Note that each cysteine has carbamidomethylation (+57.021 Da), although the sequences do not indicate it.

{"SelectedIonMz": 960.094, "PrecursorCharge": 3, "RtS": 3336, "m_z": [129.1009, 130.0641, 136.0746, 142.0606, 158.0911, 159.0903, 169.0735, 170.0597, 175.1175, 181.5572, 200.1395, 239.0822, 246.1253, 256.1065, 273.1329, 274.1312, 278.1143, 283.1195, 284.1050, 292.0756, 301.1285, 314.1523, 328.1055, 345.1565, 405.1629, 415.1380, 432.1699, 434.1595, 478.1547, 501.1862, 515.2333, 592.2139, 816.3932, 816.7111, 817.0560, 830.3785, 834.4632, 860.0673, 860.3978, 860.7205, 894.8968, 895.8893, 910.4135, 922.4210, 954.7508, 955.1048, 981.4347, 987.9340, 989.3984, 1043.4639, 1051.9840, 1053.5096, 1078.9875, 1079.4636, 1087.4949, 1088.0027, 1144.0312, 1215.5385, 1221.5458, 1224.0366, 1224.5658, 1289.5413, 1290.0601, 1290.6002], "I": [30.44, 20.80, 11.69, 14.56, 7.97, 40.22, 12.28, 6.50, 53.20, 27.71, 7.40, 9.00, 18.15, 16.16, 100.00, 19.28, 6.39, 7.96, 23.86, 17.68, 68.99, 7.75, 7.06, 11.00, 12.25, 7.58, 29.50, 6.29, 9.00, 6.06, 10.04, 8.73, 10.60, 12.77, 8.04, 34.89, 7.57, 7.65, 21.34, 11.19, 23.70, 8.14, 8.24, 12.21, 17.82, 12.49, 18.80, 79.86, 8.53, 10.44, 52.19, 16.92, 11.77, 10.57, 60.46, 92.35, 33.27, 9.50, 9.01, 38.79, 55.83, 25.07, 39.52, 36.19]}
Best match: NWMCLAKWESGYNTRATNYNAGDR
Match confidence: 0.90
Alternative assignments: none
PTMs: only the fixed ones; Chemical formula: C123H180N38O39S2; Calculated mass: 2877.2711 Da; Backbone bonds with an ion: 11 of 23; Protein: Lysozyme C (LYZ, P61626); Organism: Homo sapiens; Measured neutral mass: 2877.260 Da; Order taken from the database: N1-W2, S10-R15, T17-D23
Peak assignments:
273.1329	a2
1088.0027	y19(2+)+i
987.9340	y17(2+)
301.1285	b2
1087.4949	y19(2+)
175.1175	y1
1051.9840	y18(2+)
159.0903	immonium W
830.3785	y15(2+)
1144.0312	y20(2+)
432.1699	b3
1289.5413	b10-NH3
284.1050	b2-NH3
894.8968	y16(2+)
981.4347	y9
292.0756	MC internal
405.1629	MCL internal
1078.9875	y19-NH3(2+)
136.0746	immonium Y
345.1565	CLA internal
1043.4639	y18-NH3(2+)
1215.5385	y21-NH3(2+)
1221.5458	y11-NH3
478.1547	WMC internal
910.4135	y8
158.0911	y1-NH3
283.1195	b2-H2O
415.1380	b3-NH3
200.1395	AK internal
278.1143	YN internal

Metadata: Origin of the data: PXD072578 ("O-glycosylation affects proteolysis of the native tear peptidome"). Sample: Homo sapiens. Conditions of this sample: material: tear fluid; extract: endogenous peptides (10 kDa filtrate). These peptides were analyzed without prior protease digestion. The measurements used Orbitrap Eclipse as the mass spectrometer and HCD for fragmentation.